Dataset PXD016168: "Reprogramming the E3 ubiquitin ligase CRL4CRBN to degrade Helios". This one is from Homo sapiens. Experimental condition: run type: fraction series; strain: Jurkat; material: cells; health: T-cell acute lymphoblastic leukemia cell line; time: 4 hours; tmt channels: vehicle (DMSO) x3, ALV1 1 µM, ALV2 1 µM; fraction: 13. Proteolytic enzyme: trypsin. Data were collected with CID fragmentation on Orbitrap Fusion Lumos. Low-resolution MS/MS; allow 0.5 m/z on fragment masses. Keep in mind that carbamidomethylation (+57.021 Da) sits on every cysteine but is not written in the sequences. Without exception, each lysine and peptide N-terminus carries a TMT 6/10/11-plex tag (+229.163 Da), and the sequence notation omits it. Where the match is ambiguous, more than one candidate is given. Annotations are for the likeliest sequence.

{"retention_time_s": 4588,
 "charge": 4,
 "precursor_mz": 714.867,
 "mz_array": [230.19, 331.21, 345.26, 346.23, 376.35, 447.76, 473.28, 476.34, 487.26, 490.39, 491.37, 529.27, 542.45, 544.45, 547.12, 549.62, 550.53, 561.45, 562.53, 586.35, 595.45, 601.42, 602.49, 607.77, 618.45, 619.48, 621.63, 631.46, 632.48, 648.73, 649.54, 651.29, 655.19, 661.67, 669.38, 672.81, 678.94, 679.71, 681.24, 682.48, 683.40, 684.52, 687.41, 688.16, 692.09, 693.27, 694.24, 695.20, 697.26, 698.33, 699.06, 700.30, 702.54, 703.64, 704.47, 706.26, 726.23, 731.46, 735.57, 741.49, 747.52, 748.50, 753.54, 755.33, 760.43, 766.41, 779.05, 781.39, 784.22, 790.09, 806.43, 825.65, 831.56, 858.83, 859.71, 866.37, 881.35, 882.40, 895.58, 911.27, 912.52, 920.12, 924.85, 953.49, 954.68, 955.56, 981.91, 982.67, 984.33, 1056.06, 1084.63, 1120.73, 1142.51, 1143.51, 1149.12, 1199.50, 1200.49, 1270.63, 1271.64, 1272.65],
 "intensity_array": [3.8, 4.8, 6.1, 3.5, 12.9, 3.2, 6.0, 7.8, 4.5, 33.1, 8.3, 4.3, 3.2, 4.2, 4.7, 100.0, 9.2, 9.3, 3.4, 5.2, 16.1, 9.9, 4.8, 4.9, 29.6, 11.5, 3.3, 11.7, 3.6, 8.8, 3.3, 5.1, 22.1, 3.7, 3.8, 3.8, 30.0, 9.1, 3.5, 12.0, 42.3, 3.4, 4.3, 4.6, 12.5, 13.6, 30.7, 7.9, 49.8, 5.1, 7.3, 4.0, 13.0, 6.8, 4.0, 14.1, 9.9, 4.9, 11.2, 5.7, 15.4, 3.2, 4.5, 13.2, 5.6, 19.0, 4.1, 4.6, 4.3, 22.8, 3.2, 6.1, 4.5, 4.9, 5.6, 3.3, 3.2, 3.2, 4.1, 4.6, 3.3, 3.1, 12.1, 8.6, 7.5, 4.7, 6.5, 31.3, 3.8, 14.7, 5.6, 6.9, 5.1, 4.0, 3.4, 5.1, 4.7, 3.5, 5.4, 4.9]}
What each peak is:
331.21	b1
376.35	y1
490.39	y2
491.37	y2 isotope
542.45	b4
549.62	b7++
561.45	y3
562.53	y3 isotope
601.42	y4-NH3
602.49	y4-NH3 isotope
618.45	y4
619.48	y4 isotope
648.73	b9++
692.09	b10++
694.24	y10++
735.57	b11++
747.52	y5
748.50	y5 isotope
779.05	b12++
781.39	y12++
924.85	b14++
Ranked matches:
1. TPGGPTKPTSSSCMDFEGANK (0.99)
Formula: C113[13C]12H201N28[15N]3O40S2
Theoretical neutral mass: 2855.4402 Da
Share of listed intensity explained: 34%
Source protein: Transcription factor E2F8 (E2F8, A0AVK6)
Location: 826-846
Observed mass: 2855.439 Da